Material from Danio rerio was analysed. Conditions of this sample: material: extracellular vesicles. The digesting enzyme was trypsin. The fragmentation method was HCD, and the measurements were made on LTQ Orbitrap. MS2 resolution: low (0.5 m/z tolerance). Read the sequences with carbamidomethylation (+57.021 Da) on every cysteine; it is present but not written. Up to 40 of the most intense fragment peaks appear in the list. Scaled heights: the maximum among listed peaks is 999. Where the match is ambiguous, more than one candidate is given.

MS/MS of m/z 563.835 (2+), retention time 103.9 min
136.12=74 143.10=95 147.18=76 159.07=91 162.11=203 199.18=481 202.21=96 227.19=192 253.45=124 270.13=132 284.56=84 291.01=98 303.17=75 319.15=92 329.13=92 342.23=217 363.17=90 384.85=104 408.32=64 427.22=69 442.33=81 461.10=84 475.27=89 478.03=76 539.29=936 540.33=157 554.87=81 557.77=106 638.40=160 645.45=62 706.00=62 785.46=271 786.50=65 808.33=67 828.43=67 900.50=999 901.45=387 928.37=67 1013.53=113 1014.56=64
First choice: LLDFVPIGPR
How sure: high, 99%
Modified residues: none | Backbone bonds with an ion: 7 of 9 | Organism: Danio rerio | Measured neutral mass: 1125.655 Da
Peak labels: a2 199.18, b2 227.19, y5 2+ 270.13, y3 329.13, b3 342.23, y4 442.33, y5 539.29, y5 iso1 540.33, p-H2O 2+ 554.87, y6 638.40, y7 785.46, y7 iso1 786.50, y8 900.50, y8 iso1 901.45, y9 1013.53, y9 iso1 1014.56